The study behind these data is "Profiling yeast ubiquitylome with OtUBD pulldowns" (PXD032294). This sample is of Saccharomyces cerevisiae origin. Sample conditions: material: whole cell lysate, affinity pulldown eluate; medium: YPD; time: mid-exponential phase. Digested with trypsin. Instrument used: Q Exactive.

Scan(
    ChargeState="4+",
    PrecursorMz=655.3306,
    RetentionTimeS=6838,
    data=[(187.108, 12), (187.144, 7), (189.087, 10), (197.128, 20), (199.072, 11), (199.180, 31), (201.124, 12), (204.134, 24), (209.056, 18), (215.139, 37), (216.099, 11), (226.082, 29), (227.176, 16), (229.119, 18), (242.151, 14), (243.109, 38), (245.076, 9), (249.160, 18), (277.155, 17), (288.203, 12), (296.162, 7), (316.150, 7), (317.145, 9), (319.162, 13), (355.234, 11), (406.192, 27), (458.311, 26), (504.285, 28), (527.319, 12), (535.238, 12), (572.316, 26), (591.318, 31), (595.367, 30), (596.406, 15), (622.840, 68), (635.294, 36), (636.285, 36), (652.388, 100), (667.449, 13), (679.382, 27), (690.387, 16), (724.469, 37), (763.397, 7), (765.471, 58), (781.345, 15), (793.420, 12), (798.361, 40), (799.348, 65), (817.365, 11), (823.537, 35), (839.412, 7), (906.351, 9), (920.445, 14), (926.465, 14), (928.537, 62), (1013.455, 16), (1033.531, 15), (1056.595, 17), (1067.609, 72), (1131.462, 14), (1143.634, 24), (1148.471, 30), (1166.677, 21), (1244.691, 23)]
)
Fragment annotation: 288.203 [y2 +IR], 458.311 [y4 +GI], 595.367 [y5 +H], 652.388 [y6 +G], 765.471 [y7 +L], 928.537 [y8 +Y], 1056.595 [y9 +Q], 1143.634 [y10 +S], 572.316 [y10^2+], 622.840 [y11^2+ +T], 679.382 [y12^2+ +I], 243.109 [b2 +NQ], 817.365 [b7], 1148.471 [b10 +ESD], 226.082 [b2-17], 799.348 [b7-18], 187.144 [IT-28 internal], 189.087 [TS internal], 197.128 [IT-18 internal], 199.180 [LI-28 internal], 201.124 [DL-28 internal], 215.139 [IT internal], 216.099 [SQ internal], 227.176 [LI internal], 229.119 [DL internal], 249.160 [YL-28 internal], 277.155 [YL internal], 316.150 [SDL internal], 317.145 [QTS internal]
Best hit: NQTSKEEESDLITSQYLGHGIIR
Assignment confidence: very strong
Modified residues: none; Formula: C111H180N32O41; Source protein: RING finger protein ETP1 (ETP1, P38748); Position in protein: 67-89; Organism: Saccharomyces cerevisiae